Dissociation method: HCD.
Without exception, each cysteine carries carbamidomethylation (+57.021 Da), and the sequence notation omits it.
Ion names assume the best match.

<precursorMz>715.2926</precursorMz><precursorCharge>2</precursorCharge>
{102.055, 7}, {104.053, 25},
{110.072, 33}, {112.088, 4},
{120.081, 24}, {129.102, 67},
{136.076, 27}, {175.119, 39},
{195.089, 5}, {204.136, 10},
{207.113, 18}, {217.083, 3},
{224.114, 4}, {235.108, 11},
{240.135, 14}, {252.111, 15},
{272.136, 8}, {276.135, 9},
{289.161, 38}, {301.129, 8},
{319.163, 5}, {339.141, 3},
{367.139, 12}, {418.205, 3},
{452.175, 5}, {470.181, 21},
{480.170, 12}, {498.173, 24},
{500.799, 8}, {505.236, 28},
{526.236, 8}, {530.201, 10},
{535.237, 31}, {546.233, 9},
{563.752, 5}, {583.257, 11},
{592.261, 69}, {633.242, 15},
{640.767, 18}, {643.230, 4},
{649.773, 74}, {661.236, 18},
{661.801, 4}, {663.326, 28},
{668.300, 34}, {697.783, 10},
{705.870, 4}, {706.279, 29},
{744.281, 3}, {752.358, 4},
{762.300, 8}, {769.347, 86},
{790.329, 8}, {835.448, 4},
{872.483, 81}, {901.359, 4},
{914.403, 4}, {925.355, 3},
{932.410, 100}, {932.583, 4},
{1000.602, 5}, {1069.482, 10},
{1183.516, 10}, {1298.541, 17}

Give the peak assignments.
102.055 is imm(E), 104.053 is imm(M), 110.072 is imm(H), 112.088 is imm(R-NH3), 136.076 is imm(Y), 175.119 is y1, 195.089 is internal GH, 217.083 is internal SE, 252.111 is internal GGH, 272.136 is y2-NH3, 289.161 is y2, 301.129 is internal HY, 367.139 is internal N[Deamidated]GGH, 418.205 is y3, 470.181 is a5, 480.170 is b5-H2O, 498.173 is b5, 505.236 is y4, 526.236 is y8-H2O²⁺, 535.237 is y8²⁺, 563.752 is y9²⁺, 583.257 is y10-H2O²⁺, 592.261 is y10²⁺, 633.242 is a6, 640.767 is y11-H2O²⁺, 643.230 is b6-H2O, 649.773 is y11²⁺, 661.236 is b6, 668.300 is y5, 706.279 is precursor-H2O²⁺, 744.281 is b7-H2O, 769.347 is y6, 914.403 is y7-H2O, 925.355 is b8, 932.410 is y7, 1069.482 is y8, 1183.516 is y10, 1298.541 is y11

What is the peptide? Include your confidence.
MN[Deamidated]GGHYTYSENR - near certain, 99%

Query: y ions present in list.
y1, y2, y3, y4, y5, y6, y7, y8, y9, y10 and y11.